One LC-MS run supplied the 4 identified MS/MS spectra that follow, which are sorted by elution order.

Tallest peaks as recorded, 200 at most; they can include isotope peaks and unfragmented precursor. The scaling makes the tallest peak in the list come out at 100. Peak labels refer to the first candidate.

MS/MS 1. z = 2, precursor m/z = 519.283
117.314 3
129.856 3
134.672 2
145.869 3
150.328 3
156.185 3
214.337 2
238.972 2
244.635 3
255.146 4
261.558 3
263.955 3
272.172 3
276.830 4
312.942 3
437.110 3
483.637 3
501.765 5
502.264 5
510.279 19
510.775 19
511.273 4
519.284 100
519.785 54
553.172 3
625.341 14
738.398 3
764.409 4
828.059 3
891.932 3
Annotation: 519.284 precursor(2+), 519.785 precursor(2+) M+1, 510.775 precursor-NH3(2+), 510.279 b5, 625.341 y5, 511.273 precursor-NH3(2+) M+1, 255.146 y2-NH3, 272.172 y2
Best match: GARQPQQPR (prob. 90%)
Calculated monoisotopic mass: 1036.5526 Da

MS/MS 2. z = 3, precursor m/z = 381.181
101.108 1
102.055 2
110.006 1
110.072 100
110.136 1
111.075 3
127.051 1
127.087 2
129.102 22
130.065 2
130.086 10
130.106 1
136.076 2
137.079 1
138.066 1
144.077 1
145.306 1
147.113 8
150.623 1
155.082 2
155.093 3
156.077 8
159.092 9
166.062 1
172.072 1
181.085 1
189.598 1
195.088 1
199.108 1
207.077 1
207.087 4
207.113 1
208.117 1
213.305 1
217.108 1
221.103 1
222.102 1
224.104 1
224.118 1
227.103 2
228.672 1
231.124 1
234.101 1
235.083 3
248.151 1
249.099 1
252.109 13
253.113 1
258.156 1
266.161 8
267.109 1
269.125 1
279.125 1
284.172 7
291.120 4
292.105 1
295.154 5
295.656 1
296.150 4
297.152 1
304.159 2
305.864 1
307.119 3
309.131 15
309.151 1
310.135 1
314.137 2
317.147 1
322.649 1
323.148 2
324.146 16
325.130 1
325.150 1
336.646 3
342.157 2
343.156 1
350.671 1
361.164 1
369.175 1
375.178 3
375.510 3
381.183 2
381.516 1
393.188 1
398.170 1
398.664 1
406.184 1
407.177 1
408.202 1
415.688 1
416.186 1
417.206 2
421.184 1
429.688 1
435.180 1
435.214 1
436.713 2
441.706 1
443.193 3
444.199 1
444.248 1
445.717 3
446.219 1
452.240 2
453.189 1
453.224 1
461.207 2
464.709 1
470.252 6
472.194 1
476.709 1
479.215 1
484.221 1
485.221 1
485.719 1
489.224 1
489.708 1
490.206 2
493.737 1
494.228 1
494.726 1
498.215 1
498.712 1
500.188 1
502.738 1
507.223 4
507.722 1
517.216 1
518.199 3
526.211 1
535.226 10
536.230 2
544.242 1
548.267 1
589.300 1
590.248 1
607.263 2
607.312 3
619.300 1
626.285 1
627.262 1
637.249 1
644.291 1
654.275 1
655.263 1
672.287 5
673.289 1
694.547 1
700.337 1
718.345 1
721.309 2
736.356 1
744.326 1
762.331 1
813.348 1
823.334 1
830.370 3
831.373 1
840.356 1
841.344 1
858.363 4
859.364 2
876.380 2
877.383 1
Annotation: 110.072 imm(H), 129.102 y1-H2O, 324.146 int. HW, 309.131 b3, 252.109 b2, 130.086 y1-NH3, 535.226 b5, 159.092 imm(W), 266.161 y2-H2O, 147.113 y1, 284.172 y2, 470.252 y3, 672.287 b6, 858.363 b7, 291.120 b3-H2O, 296.150 int. HW-CO, 336.646 b6(2+), 111.075 imm(H) M+1, 518.199 b5-NH3, 235.083 b2-NH3, 375.510 precursor-NH3(3+), 607.312 y4, 375.178 precursor-H2O(3+), 445.717 y7(2+), 830.370 a7, 417.206 y6(2+), 452.240 y3-H2O, 381.183 precursor(3+), 304.159 y4(2+), 227.103 int. PE, 461.207 int. HWH, 859.364 b7 M+1, 102.055 imm(E), 127.087 int. GP-CO, 436.713 y7-H2O(2+), 155.082 int. GP, 536.230 b5 M+1, 381.516 precursor(3+) M+1, 718.345 y5-H2O, 267.109 int. EH, 589.300 y4-H2O, 841.344 b7-NH3, 325.150 int. HW M+1, 310.135 b3 M+1, 292.105 b3-NH3, 517.216 b5-H2O, 199.108 int. PE-CO, 421.184 int. GPEH, 446.219 y7(2+) M+1, 249.099 int. EH-H2O, 253.113 b2 M+1, 224.118 a2, 172.072 int. NG, 494.228 y8-NH3(2+), 831.373 a7 M+1, 644.291 a6, 736.356 y5, 673.289 b6 M+1, 435.180 int. EHW-H2O, 130.106 y1-H2O M+1, 453.189 int. EHW, 269.125 int. NGP, 429.688 b7(2+), 590.248 int. EHWH, 493.737 y8-H2O(2+), 498.215 b8(2+), 654.275 b6-H2O, 408.202 y6-H2O(2+), 840.356 b7-H2O, 502.738 y8(2+), 453.224 y3-NH3, 101.108 imm(K), 406.184 b4, 494.726 y8-NH3(2+) M+1, 655.263 b6-NH3, 144.077 int. NG-CO, 398.170 int. NGPE, 297.152 int. HW-CO M+1, 234.101 b2-H2O
Best match: HNGPEHWHK (prob. 99%)
Calculated monoisotopic mass: 1140.5213 Da

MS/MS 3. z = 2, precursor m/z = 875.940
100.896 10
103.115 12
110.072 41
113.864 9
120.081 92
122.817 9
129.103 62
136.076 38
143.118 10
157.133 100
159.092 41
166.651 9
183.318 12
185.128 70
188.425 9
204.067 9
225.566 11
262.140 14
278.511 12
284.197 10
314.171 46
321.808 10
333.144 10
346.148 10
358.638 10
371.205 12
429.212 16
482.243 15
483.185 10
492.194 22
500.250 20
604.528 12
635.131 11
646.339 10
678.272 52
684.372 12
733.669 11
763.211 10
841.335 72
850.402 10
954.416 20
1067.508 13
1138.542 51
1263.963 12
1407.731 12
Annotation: 157.133 a2, 841.335 y6, 185.128 b2, 129.103 y1-H2O, 678.272 y5, 1138.542 y9, 314.171 b3, 159.092 imm(W), 136.076 imm(Y), 492.194 y4, 954.416 y7, 500.250 b4, 429.212 int. LEW, 482.243 b4-H2O, 262.140 y2, 1067.508 y8, 684.372 b6, 371.205 int. WLA
Best match: ALEWLALIYWDDDK (prob. 99%)
Calculated monoisotopic mass: 1749.8614 Da

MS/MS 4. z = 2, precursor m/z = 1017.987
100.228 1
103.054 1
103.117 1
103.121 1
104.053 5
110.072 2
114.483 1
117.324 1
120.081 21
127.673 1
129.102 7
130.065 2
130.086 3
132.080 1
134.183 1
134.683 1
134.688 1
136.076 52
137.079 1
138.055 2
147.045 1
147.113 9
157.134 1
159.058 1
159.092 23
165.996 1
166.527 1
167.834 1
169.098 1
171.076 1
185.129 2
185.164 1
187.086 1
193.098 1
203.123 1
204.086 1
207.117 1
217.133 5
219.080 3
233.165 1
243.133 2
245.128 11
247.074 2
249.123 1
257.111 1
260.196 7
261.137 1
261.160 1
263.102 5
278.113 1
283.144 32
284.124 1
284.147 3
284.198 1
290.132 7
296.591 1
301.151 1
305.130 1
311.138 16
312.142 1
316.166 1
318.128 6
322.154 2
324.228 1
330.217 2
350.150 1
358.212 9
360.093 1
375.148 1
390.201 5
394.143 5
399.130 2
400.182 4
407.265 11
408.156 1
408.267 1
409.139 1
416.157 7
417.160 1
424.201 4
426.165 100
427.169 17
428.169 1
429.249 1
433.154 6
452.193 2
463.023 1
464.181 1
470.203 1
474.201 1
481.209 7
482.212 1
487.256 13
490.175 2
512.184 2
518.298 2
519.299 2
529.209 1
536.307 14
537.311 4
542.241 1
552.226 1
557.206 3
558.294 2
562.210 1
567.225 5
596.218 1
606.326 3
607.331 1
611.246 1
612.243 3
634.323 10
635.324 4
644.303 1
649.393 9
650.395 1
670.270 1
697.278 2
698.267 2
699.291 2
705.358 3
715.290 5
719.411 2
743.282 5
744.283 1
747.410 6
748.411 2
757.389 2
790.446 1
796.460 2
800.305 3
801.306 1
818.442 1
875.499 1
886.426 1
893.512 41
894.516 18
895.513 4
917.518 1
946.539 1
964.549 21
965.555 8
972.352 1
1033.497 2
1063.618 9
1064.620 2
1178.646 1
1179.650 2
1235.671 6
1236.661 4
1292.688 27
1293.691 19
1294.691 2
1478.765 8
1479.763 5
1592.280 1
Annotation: 426.165 b3, 136.076 imm(Y), 893.512 y7, 283.144 a2, 1292.688 y12, 159.092 imm(W), 964.549 y8, 120.081 imm(F), 1293.691 y12 M+1, 894.516 y7 M+1, 427.169 b3 M+1, 311.138 b2, 536.307 y4, 487.256 int. PFIE, 245.128 int. PF, 407.265 y3, 634.323 int. PFIEF, 358.212 int. PFI, 1063.618 y9, 649.393 y5, 147.113 y1, 965.555 y8 M+1, 1478.765 y13, 416.157 int. WGGD, 260.196 y2, 129.102 y1-H2O, 290.132 int. MW-CO, 1235.671 y11, 747.410 int. PFIEFL, 318.128 int. MW, 433.154 int. DMW, 263.102 int. FD, 104.053 imm(M), 394.143 int. FDM, 1479.763 y13 M+1, 390.201 int. FIE, 743.282 b5, 715.290 a5, 217.133 int. PF-CO, 895.513 y7 M+2, 635.324 int. PFIEF M+1, 537.311 y4 M+1, 284.147 a2 M+1, 130.086 y1-NH3, 557.206 b4, 800.305 b6, 219.080 int. DM-CO, 490.175 int. DMWG, 1294.691 y12 M+2, 1064.620 y9 M+1, 796.460 y6, 518.298 y4-H2O, 247.074 int. DM, 748.411 int. PFIEFL M+1, 243.133 int. IE, 1179.650 y10 M+1, 316.166 int. APF, 429.249 int. APFI, 417.160 int. WGGD M+1, 650.395 y5 M+1, 744.283 b5 M+1, 408.267 y3 M+1, 529.209 a4, 1178.646 y10, 312.142 b2 M+1, 233.165 int. FI-CO, 169.098 int. AP, 875.499 y7-H2O, 972.352 b8, 375.148 int. MWG, 946.539 y8-H2O, 428.169 b3 M+2, 801.306 b6 M+1, 137.079 imm(Y) M+1, 261.160 int. FI, 408.156 b3-H2O
Best match: YFDMWGGDVAPFIEFLK (prob. 99%)
Calculated monoisotopic mass: 2033.9597 Da

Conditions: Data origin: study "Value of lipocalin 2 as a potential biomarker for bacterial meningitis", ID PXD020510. Derived from Homo sapiens. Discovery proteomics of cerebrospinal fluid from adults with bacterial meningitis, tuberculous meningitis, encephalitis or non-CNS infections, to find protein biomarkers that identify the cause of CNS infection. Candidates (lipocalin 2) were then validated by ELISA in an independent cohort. Sample conditions: material: cerebrospinal fluid. Proteolytic enzyme: trypsin. Instrument for these spectra: Q Exactive HF.